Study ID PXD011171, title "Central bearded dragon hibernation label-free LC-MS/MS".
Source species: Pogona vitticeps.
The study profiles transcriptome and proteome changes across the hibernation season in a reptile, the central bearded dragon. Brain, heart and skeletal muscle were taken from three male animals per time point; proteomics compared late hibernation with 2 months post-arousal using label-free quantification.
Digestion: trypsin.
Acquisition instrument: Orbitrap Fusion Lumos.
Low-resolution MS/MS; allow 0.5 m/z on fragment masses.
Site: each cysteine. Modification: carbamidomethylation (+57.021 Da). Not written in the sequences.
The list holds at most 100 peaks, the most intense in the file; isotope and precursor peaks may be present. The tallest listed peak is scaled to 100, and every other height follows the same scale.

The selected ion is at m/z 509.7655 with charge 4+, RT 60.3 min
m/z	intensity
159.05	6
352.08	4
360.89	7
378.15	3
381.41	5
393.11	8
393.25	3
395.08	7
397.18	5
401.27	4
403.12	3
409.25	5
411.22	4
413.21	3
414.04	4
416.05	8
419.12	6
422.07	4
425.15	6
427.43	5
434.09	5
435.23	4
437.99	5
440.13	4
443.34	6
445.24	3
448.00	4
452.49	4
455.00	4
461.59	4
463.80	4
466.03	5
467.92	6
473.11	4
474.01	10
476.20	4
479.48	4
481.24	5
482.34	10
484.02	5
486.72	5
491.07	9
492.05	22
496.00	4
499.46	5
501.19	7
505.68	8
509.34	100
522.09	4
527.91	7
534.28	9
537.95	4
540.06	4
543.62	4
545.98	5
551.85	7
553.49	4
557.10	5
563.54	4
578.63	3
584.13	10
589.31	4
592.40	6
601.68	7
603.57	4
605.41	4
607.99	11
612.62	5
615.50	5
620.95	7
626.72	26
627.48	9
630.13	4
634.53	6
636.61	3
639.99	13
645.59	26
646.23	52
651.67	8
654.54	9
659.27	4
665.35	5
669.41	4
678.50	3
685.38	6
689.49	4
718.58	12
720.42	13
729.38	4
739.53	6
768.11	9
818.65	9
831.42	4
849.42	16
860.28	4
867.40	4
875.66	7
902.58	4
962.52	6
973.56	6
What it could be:
1) TGGANTVKTMLLEWCRAK [99%]
Molecular formula: C87H146N26O26S2 | Calculated monoisotopic mass: 2035.0343 Da | Precursor mass error: -0.7 ppm | Share of listed intensity explained: 21% | From protein: Smoothelin-like protein 1 isoform X1 (SMTNL1, A0ABM5F7Z4) | Precursor neutral mass: 2035.033 Da | Stretches of unproven order: T1-G2, G3-A4, C15-K18
Fragment assignments: y16+++ 626.72 | y6 849.42 | y5 720.42 | y11++ 718.58 | y14+++ or b7-NH3 584.13 | y12++ 768.11 | y10++ 654.54 | y13++ 818.65 | y4 534.28 | b9++ 416.05 | y5++ 360.89 | y14++ 875.66 | y7 962.52 | b10++ 481.24 | b8 729.38 | b11++ 537.95 | b5 401.27